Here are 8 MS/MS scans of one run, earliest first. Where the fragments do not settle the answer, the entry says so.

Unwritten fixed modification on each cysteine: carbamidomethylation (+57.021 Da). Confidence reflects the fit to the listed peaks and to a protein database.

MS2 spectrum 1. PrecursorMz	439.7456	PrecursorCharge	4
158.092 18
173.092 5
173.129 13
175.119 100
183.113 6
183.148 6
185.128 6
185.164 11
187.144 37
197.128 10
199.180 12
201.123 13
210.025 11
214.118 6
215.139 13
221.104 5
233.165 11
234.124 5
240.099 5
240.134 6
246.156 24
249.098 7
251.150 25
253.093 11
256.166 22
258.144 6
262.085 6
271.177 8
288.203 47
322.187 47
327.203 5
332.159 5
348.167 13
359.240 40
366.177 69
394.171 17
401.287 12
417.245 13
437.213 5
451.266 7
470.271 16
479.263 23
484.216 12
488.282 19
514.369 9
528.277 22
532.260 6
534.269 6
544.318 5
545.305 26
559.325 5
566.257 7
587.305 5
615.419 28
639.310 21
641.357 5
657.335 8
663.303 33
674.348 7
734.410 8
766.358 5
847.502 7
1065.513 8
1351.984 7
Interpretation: LKAEAQKIEADAELAR (prob. 90%)
Modifications: none; Precursor error: +0.4 ppm; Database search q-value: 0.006; Order taken from the database: L1-Q6, K7-A10
Fragment matches: 175.119 y1, 359.240 y3, 246.156 y2, 488.282 y4, 158.092 y1-NH3, 470.271 y4-H2O, 674.348 y6, 641.357 b6, 559.325 y5

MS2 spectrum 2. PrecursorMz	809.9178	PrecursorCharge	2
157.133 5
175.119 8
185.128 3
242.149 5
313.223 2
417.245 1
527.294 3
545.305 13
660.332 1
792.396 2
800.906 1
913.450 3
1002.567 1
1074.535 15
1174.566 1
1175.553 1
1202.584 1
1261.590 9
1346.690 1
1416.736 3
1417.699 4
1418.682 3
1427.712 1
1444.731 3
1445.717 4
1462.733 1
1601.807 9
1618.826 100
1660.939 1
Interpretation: AIGVSNFNRDQIER (prob. 90%)
Modifications: none; Precursor error: -0.8 ppm; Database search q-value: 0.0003; Order taken from the database: A1-I2, V4-R9, I12-E13
Fragment matches: 1618.826 precursor, 1074.535 b10, 545.305 y4, 1261.590 y10-NH3, 175.119 y1, 157.133 a2, 242.149 b3, 1417.699 y12-NH3, 185.128 b2, 1444.731 b13, 913.450 y7-NH3, 527.294 y4-H2O, 800.906 precursor-H2O(2+), 1174.566 y9-NH3, 660.332 y5, 1202.584 b11, 417.245 y3

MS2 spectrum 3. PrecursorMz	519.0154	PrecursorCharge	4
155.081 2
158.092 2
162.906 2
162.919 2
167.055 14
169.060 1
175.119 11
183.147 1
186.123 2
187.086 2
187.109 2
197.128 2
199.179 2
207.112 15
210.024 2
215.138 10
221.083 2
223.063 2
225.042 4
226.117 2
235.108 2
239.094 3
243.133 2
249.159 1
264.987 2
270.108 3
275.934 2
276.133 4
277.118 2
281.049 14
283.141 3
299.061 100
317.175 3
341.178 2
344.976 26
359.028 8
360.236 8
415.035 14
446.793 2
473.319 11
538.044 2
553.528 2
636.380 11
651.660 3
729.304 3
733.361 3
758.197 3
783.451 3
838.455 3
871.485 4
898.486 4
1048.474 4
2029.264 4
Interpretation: LEGVYNRDEVDFYLGKR (prob. 90%)
Modifications: none; Precursor error: -0.1 ppm; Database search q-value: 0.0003; Order taken from the database: L1-E2, G3-D11, G15-K16
Fragment matches: 636.380 y5, 175.119 y1, 473.319 y4, 215.138 a2, 360.236 y3, 783.451 y6, 158.092 y1-NH3, 243.133 b2

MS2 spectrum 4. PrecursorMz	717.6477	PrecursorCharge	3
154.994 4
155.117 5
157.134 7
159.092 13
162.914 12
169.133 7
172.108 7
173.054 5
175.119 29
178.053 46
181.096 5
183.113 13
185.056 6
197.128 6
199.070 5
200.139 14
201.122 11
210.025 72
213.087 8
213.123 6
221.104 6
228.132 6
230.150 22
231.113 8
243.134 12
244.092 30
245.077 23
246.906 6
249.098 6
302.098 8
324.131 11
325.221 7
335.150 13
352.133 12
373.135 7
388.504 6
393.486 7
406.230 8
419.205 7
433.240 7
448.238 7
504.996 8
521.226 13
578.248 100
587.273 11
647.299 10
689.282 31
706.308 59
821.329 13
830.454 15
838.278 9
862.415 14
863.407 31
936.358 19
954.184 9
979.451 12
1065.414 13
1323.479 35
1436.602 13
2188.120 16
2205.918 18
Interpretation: AGDELTKIEEEDDQGWCR (prob. 99%)
Modifications: only the fixed ones; Precursor error: -0.4 ppm; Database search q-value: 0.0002; Order taken from the database: A1-D3, L5-T6
Fragment matches: 578.248 y4, 706.308 y5, 1323.479 y10, 689.282 y5-NH3, 244.092 b3, 175.119 y1, 245.077 internal DE, 230.150 internal TK, 936.358 y7, 521.226 y3, 159.092 imm(W), 1436.602 y11, 335.150 y2, 821.329 y6, 1065.414 y8, 243.134 internal EL, 587.273 b6, 302.098 internal GDE, 373.135 b4, 173.054 internal GD

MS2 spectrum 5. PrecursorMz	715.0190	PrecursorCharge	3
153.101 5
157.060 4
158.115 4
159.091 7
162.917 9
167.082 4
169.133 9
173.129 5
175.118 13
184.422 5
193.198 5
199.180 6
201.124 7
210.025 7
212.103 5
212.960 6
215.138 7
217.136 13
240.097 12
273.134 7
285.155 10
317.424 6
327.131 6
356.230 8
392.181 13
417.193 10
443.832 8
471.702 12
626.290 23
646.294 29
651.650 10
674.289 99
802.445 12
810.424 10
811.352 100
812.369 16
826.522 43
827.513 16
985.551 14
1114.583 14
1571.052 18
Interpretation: RMEQEHMVNWVEQSVIK (prob. 75%)
Fragment matches: 811.352 b6, 674.289 b5, 471.702 b7(2+), 417.193 b3, 159.091 imm(W), 215.138 y4-NH3(2+), 273.134 b4(2+)

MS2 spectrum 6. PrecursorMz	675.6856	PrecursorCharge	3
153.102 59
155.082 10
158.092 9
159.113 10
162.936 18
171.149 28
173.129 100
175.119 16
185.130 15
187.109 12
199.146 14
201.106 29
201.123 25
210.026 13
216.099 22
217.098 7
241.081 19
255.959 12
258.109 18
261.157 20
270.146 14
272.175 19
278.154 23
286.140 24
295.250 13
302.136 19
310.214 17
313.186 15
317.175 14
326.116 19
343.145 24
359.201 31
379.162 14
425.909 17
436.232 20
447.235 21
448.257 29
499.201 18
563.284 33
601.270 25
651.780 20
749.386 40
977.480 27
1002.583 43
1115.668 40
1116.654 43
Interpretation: VVSQYSSLLAPMSVDAVMK (prob. 90%)
Modifications: none; Precursor error: +1.3 ppm; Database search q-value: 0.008; Order taken from the database: S3-A10, P11-M12, S13-V14, A16-V17, M18-K19
Fragment matches: 749.386 y7, 563.284 y5, 448.257 y4, 171.149 a2, 977.480 y9, 278.154 y2, 199.146 b2

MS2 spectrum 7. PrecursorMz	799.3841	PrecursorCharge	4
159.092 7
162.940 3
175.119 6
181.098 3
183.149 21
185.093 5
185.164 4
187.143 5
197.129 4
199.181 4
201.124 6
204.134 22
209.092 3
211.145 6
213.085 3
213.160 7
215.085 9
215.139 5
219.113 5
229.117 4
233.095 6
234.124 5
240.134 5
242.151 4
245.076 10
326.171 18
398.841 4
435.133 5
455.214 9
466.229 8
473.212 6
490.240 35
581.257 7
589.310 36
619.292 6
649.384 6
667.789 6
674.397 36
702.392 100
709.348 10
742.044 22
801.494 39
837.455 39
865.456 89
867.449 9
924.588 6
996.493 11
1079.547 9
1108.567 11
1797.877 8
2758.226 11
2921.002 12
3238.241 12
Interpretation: RGFEVLYMTEPIDEYCIQQLKDFDGK (prob. 90%)
Modifications: only the fixed ones; Precursor error: -0.9 ppm; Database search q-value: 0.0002; Order taken from the database: R1-E4, T9-L20, F23-D24, G25-K26
Fragment matches: 702.392 b6, 865.456 b7, 837.455 a7, 589.310 b5, 674.397 a6, 490.240 b4, 204.134 y2, 183.149 internal PI-CO, 326.171 internal PID, 996.493 b8, 709.348 y6, 245.076 internal DE, 215.085 internal MT-H2O, 455.214 internal EPID, 466.229 y4, 581.257 y5, 213.160 internal VL, 473.212 b4-NH3, 233.095 internal MT, 201.124 internal EV-CO, 211.145 internal PI, 185.164 internal VL-CO, 242.151 internal IQ, 229.117 internal EV

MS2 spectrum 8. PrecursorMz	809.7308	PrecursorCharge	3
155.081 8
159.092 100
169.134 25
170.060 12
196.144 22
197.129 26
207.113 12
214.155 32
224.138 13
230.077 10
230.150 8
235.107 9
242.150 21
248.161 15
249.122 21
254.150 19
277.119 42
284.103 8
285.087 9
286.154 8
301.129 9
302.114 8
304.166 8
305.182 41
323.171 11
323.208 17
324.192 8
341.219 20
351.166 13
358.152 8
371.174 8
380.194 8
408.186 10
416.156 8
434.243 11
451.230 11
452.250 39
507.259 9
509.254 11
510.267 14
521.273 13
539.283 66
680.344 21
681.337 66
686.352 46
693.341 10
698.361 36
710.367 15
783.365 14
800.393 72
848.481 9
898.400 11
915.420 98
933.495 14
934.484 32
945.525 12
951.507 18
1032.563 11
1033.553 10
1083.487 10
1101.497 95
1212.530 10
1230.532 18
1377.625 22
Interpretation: QIVWNGPVGVFEWDNFSFGTK (prob. 99%)
Modifications: none; Precursor error: +0.4 ppm; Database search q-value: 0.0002; Order taken from the database: Q1-I2, W4-G6, P7-G9, V10-F11, T20-K21
Fragment matches: 159.092 imm(W), 915.420 y8, 1101.497 y9, 800.393 y7, 539.283 y5, 681.337 b6-NH3, 686.352 y6, 277.119 internal FE, 305.182 y3, 452.250 y4, 698.361 b6, 214.155 a2, 934.484 b9-NH3, 197.129 internal PV, 169.134 internal PV-CO, 249.122 internal FE-CO, 242.150 b2, 341.219 b3, 254.150 internal GPV, 1230.532 y10, 951.507 b9, 323.208 b3-H2O, 248.161 y2, 933.495 b9-H2O, 783.365 y7-NH3, 510.267 b4-NH3, 224.138 b2-H2O, 521.273 y5-H2O, 207.113 internal FS-CO, 898.400 y8-NH3, 434.243 y4-H2O, 1032.563 b10-H2O, 1033.553 b10-NH3, 1083.487 y9-H2O, 230.077 internal DN, 1212.530 y10-H2O, 235.107 internal FS, 301.129 internal WN, 358.152 internal WNG, 230.150 y2-H2O, 286.154 internal VW, 302.114 internal WD, 155.081 internal GP, 324.192 b3-NH3, 304.166 internal GVF, 416.156 internal WDN

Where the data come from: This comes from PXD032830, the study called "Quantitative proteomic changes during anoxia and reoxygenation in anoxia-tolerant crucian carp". Experimental condition: organism: Carassius carassius. The digest was prepared with trypsin. For these measurements the instrument was Q Exactive.